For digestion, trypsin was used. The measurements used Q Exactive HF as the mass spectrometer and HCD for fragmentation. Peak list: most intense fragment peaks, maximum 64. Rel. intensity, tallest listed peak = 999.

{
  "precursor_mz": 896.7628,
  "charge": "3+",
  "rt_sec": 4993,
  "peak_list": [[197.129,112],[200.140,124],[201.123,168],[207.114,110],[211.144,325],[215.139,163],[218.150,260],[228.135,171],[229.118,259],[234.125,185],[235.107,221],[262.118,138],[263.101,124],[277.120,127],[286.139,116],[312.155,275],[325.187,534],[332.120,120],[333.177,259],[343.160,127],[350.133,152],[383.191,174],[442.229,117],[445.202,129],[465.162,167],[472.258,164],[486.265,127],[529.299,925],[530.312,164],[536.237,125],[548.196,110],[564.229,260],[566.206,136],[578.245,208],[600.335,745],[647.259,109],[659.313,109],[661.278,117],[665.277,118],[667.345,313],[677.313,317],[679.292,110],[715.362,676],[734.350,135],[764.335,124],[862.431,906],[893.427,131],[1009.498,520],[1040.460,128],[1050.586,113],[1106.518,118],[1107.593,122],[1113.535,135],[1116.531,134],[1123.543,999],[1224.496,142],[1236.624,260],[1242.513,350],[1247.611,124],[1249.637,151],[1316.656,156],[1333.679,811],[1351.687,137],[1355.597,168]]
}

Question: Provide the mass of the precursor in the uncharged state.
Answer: Neutral mass: 2687.267 Da; formula: (m/z − 1.00728) × 3.

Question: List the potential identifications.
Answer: IDFSDVSFESDLPINFFDAPVDAK 0.99

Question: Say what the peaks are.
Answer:
1123.543: y10
529.299: y5
862.431: y8
1333.679: y12
600.335: y6
715.362: y7
325.187: int PIN
1009.498: y9
1242.513: b11
211.144: int LP
677.313: b6
667.345: y12++
312.155: int PVD
218.150: y2
1236.624: y11
333.177: y3
229.118: b2
235.107: int FS
578.245: b5
234.125: int NF-CO
383.191: int DAPV
228.135: int IN
201.123: a2
1355.597: b12
465.162: int DFSD
472.258: int PINF
1316.656: y12-NH3
350.133: int DFS
1224.496: b11-H2O
262.118: int NF
734.350: int PINFFD
1113.535: y20++
1040.460: b9
277.120: int FE
263.101: int DF
200.140: y2-H2O
1106.518: y10-NH3
286.139: int VDA
197.129: int PV
207.114: int FS-CO

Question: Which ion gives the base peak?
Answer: m/z 1123.543 is due to y10, that is, the last 10 residues (NFFDAPVDAK), charge 1+.